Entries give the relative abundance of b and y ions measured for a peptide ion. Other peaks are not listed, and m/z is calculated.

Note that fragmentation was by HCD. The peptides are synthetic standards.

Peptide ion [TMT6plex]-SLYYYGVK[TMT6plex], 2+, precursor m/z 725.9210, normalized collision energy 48
> 317.202; 100.00 "b1"
> 430.286; 68.02 "b2"
> 593.350; 50.98 "b3"
> 376.276; 37.99 "y1"
> 532.366; 18.99 "y3"
> 756.413; 16.00 "b4"
> 695.429; 10.00 "y4"
> 475.344; 7.00 "y2"
> 858.492; 4.00 "y5"
> 919.476; 3.00 "b5"
> 976.498; 3.00 "b6"
> 1021.556; 2.00 "y6"

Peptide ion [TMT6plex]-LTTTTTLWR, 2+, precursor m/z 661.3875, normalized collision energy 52
> 175.119; 100.00 "y1"
> 343.254; 74.02 "b1"
> 444.302; 50.98 "b2"
> 545.350; 37.99 "b3"
> 646.397; 23.00 "b4"
> 361.198; 17.00 "y2"
> 747.445; 10.00 "b5"
> 474.282; 8.00 "y3"
> 575.330; 3.00 "y4"
> 676.378; 2.00 "y5"
> 848.493; 2.00 "b6"

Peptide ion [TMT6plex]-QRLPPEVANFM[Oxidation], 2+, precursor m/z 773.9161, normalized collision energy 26
> 691.393; 100.00 "b10 2+"
> 617.859; 87.01 "b9 2+"
> 1234.711; 40.99 "b9"
> 920.418; 32.01 "y8"
> 313.122; 29.00 "y2"
> 1120.668; 29.00 "b8"
> 627.414; 26.00 "b3"
> 950.562; 25.00 "b6"
> 1049.630; 23.00 "b7"
> 166.053; 18.01 "y1"
> 475.785; 17.00 "b6 2+"
> 560.837; 17.00 "b8 2+"
> 427.165; 11.00 "y3"
> 525.319; 11.00 "b7 2+"
> 514.330; 10.00 "b2"
> 498.202; 7.00 "y4"
> 1381.779; 7.00 "b10"
> 724.467; 6.00 "b4"
> 597.270; 5.00 "y5"
> 358.229; 4.00 "b1"
> 823.365; 4.00 "y7"
> 1189.603; 4.00 "y10"

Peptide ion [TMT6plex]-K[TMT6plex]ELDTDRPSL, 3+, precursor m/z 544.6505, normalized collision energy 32
> 472.794; 100.00 "b4 2+"
> 580.832; 88.67 "b6 2+"
> 472.288; 43.31 "y4"
> 688.362; 42.26 "y6"
> 358.739; 39.18 "b2 2+"
> 316.187; 28.86 "y3"
> 415.281; 17.53 "b3 2+"
> 523.318; 16.49 "b5 2+"
> 294.218; 14.43 "b1 2+"
> 803.389; 11.34 "y7"
> 916.473; 10.31 "y8"
> 132.102; 9.28 "y1"
> 219.134; 7.21 "y2"
> 658.882; 5.15 "b7 2+"
> 1045.516; 4.12 "y9"

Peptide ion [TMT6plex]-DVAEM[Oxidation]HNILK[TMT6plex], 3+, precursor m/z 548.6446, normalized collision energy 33
> 489.360; 100.00 "y2"
> 521.745; 81.01 "b7 2+"
> 602.444; 45.00 "y3"
> 376.276; 42.99 "y1"
> 716.487; 35.01 "y4"
> 644.345; 34.01 "b4"
> 578.287; 22.00 "b8 2+"
> 464.723; 21.00 "b6 2+"
> 427.276; 18.99 "y5 2+"
> 791.381; 18.99 "b5"
> 515.303; 13.00 "b3"
> 500.794; 8.00 "y6 2+"
> 444.266; 5.00 "b2"
> 345.197; 4.00 "b1"
> 634.829; 3.00 "b9 2+"
> 853.546; 3.00 "y5"
> 650.368; 1.00 "y9 2+"
> 928.440; 1.00 "b6"

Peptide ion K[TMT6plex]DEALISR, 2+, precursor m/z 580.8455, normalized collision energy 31
> 688.399; 100.00 "y6"
> 473.292; 98.00 "b2"
> 175.119; 97.02 "y1"
> 786.456; 75.98 "b5"
> 559.356; 49.00 "y5"
> 602.335; 48.00 "b3"
> 673.372; 48.00 "b4"
> 899.540; 35.01 "b6"
> 986.572; 28.00 "b7"
> 393.732; 22.00 "b5 2+"
> 337.190; 12.00 "b4 2+"
> 262.151; 11.00 "y2"
> 375.235; 6.00 "y3"
> 450.274; 6.00 "b6 2+"

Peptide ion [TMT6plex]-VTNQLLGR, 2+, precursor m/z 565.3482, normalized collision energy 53
> 329.239; 100.00 "b1"
> 175.119; 91.02 "y1"
> 544.329; 56.01 "b3"
> 430.286; 54.00 "b2"
> 232.140; 28.00 "y2"
> 672.388; 26.00 "b4"
> 345.224; 14.00 "y3"
> 458.309; 8.00 "y4"
> 586.367; 3.00 "y5"
> 700.410; 3.00 "y6"
> 801.458; 3.00 "y7"
> 785.472; 1.00 "b5"

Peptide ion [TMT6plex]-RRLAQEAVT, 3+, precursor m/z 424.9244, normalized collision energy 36
> 492.301; 100.00 "b6 2+"
> 527.820; 28.00 "b7 2+"
> 120.066; 20.00 "y1"
> 427.780; 11.00 "b5 2+"
> 219.134; 2.00 "y2"
> 363.750; 2.00 "b4 2+"
> 983.595; 2.00 "b6"
> 271.690; 1.00 "b2 2+"
> 577.354; 1.00 "b8 2+"
> 1054.632; 1.00 "b7"

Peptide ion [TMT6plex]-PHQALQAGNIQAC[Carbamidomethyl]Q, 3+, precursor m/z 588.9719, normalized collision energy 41
> 332.192; 100.00 "b4 2+"
> 452.764; 100.00 "b6 2+"
> 147.076; 56.98 "y1"
> 488.282; 49.00 "b7 2+"
> 388.734; 48.00 "b5 2+"
> 663.378; 47.00 "b4"
> 296.674; 46.00 "b3 2+"
> 776.462; 46.00 "b5"
> 573.815; 40.99 "b9 2+"
> 464.282; 32.01 "b2"
> 307.107; 31.01 "y2"
> 516.793; 31.01 "b8 2+"
> 592.340; 30.00 "b3"
> 904.520; 22.00 "b6"
> 630.357; 16.00 "b10 2+"
> 1146.622; 15.00 "b9"
> 975.557; 8.00 "b7"
> 1032.579; 8.00 "b8"

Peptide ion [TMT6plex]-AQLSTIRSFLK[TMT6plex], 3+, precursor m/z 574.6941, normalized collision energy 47
> 429.266; 100.00 "b2"
> 376.276; 79.00 "y1"
> 301.207; 56.01 "b1"
> 542.350; 45.00 "b3"
> 629.382; 40.99 "b4"
> 489.360; 39.99 "y2"
> 723.460; 32.01 "y4"
> 730.430; 32.01 "b5"
> 636.428; 20.00 "y3"
> 500.311; 11.00 "b7 2+"
> 843.514; 8.00 "b6"
> 617.361; 4.00 "b9 2+"
> 647.408; 4.00 "y9 2+"
> 496.826; 3.00 "y6 2+"
> 711.438; 3.00 "y10 2+"
> 1180.725; 3.00 "y8"
> 440.284; 2.00 "y5 2+"
> 543.827; 2.00 "b8 2+"
> 547.350; 2.00 "y7 2+"
> 590.866; 2.00 "y8 2+"
> 1293.809; 2.00 "y9"

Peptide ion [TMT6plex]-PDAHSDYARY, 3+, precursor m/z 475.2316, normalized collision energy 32
> 442.250; 100.00 "b2"
> 774.342; 96.00 "y6"
> 513.287; 91.02 "b3"
> 572.283; 38.99 "y4"
> 687.310; 30.00 "y5"
> 325.677; 18.01 "b4 2+"
> 409.219; 13.00 "y3"
> 426.706; 13.00 "b6 2+"
> 456.204; 12.00 "y7 2+"
> 369.193; 7.00 "b5 2+"
> 491.723; 7.00 "y8 2+"
> 182.081; 5.00 "y1"
> 911.401; 5.00 "y7"
> 508.238; 4.00 "b7 2+"
> 650.346; 4.00 "b4"
> 543.756; 3.00 "b8 2+"
> 338.182; 2.00 "y2"
> 1097.465; 2.00 "y9"
> 982.438; 1.00 "y8"

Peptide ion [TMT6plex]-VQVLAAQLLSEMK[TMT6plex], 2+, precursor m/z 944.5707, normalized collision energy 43
> 457.297; 100.00 "b2"
> 329.239; 56.01 "b1"
> 556.366; 54.00 "b3"
> 669.450; 43.99 "b4"
> 740.487; 34.01 "b5"
> 376.276; 27.00 "y1"
> 507.316; 24.00 "y2"
> 811.524; 21.00 "b6"
> 723.391; 18.99 "y4"
> 939.582; 16.00 "b7"
> 836.475; 12.00 "y5"
> 636.359; 10.00 "y3"
> 949.559; 7.00 "y6"
> 1052.667; 7.00 "b8"
> 1148.655; 5.00 "y8"
> 1219.692; 4.00 "y9"
> 1077.618; 3.00 "y7"
> 1332.776; 3.00 "y10"
> 1165.751; 2.00 "b9"